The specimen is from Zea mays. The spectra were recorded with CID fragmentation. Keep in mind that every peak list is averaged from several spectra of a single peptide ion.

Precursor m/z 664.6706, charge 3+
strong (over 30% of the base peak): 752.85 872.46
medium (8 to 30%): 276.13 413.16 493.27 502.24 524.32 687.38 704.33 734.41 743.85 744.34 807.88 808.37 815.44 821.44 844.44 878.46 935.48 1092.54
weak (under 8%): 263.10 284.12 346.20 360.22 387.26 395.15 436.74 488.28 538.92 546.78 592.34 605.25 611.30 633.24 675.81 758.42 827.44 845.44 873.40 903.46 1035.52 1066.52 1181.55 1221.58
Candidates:
- LVFQPGEEGYGGAYHVLR, firm
Modified residues: none
Formula: C92H134N24O26
Calculated mass: 1990.9901 Da
Bonds covered: 13 of 17
Ions assigned:
  276.13 int(FQ)
  284.12 int(PGE)
  360.22 b3+
  387.26 y3+
  413.16 int(PGEE)
  436.74 y8++
  488.28 b4+
  524.32 y4+
  546.78 y10++
  611.30 y11++
  633.24 int(PGEEGY)
  675.81 y12++
  687.38 y5+
  704.33 y13++
  743.85 y14-H2O++
  744.34 y14-NH3++
  752.85 y14++
  758.42 y6+
  807.88 y15-H2O++
  808.37 y15-NH3++
  815.44 y7+
  872.46 y8+
  1035.52 y9+
  1092.54 y10+
  1221.58 y11+